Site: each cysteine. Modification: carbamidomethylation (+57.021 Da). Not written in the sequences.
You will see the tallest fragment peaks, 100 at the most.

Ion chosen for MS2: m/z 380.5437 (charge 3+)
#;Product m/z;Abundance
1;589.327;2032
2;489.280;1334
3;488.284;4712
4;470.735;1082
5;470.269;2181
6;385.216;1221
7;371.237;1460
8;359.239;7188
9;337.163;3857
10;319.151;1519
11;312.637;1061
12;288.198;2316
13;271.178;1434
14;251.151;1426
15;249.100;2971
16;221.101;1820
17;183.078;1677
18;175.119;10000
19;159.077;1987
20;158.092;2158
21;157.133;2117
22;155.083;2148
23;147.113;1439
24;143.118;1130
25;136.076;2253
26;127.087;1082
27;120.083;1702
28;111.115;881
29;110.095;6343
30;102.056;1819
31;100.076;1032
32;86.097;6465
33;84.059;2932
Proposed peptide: AQHLTTEALR, 99%
Modifications: none
Chemical formula: C48H82N16O16
Precursor mass error: -0.2 ppm
Cleavages seen: 6 of 9
Observed mass: 1138.609 Da
Fragment ions: [(175.119, "y1"), (359.239, "y3"), (86.097, "L/I immonium"), (488.284, "y4"), (337.163, "b3"), (288.198, "y2"), (470.269, "y4-H2O"), (158.092, "y1-NH3"), (589.327, "y5"), (102.056, "E immonium"), (183.078, "b2-NH3"), (319.151, "b3-H2O"), (271.178, "y2-NH3"), (251.151, "int HL")]

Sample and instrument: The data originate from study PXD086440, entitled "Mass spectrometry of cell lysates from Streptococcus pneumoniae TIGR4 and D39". Species listed for the study: Streptococcus pneumoniae TIGR4 and Streptococcus pneumoniae D39. The proteins were cleaved with trypsin. Acquisition was done on Q Exactive HF.